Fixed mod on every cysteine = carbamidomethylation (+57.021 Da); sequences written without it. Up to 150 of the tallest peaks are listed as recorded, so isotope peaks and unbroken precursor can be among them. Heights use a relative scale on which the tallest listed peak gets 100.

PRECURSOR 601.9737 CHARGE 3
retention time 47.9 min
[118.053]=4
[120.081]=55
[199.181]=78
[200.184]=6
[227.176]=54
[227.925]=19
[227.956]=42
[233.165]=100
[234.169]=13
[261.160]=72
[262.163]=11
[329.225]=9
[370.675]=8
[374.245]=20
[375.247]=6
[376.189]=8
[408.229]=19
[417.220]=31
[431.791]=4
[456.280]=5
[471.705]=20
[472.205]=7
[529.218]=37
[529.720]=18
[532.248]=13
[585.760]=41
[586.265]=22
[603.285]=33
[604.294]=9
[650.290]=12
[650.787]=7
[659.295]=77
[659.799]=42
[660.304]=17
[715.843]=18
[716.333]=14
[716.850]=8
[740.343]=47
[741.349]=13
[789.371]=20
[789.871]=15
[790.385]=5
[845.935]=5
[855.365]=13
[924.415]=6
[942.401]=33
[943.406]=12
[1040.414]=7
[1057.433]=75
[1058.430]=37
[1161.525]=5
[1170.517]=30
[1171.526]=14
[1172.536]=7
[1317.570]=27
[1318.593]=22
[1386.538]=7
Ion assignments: y3 +NQR = 417.220; y4 +D = 532.248; y6 +HA = 740.343; y6++ = 370.675; y7 +D = 855.365; y8 +S = 942.401; y8++ = 471.705; y9 +D = 1057.433; y9++ = 529.218; y10 +I = 1170.517; y10++ = 585.760; y11 +F = 1317.570; y11++ = 659.295; y12++ +I = 715.843; y13++ +F = 789.371; b2 +IL = 227.176; b3 +F = 374.245; y9-NH3 = 1040.414; y11-H2O++ = 650.290; a2 = 199.181; internal-LF-CO = 233.165; internal-LF = 261.160; internal-FID = 376.189; internal-FIF = 408.229; immonium F = 120.081; a2 M+1 = 200.184; internal-LF-CO M+1 = 234.169; internal-LF M+1 = 262.163; b3 M+1 = 375.247; y8++ M+1 = 472.205; y9++ M+1 = 529.720; y10++ M+1 = 586.265; y11-H2O++ M+1 = 650.787; y11++ M+1 = 659.799; y11++ M+2 = 660.304; y6 M+1 = 741.349; y13++ M+1 = 789.871; y8 M+1 = 943.406; y9 M+1 = 1058.430; y10 M+1 = 1171.526; y10 M+2 = 1172.536
Best hit: ILFIFIDSDHADNQR
Posterior probability: 0.99
Not ruled out: none close
Modifications: none
Molecular formula: C81H122N22O25
Theoretical neutral mass: 1802.8951 Da
Share of listed intensity explained: 86%
Protein match: Protein disulfide-isomerase (P4HB, G5BJ77)
Taxon: Heterocephalus glaber
Observed mass: 1802.899 Da
Order not shown by the fragments: H10-A11, N13-R15

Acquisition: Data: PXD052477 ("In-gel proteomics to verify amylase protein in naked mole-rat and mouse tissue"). Species in the dataset: Mus musculus and Heterocephalus glaber. Experimental condition: extract: in-gel tryptic digest. Digestion was done with trypsin. Tandem mass spectra were obtained on Orbitrap Exploris 480 by means of HCD fragmentation.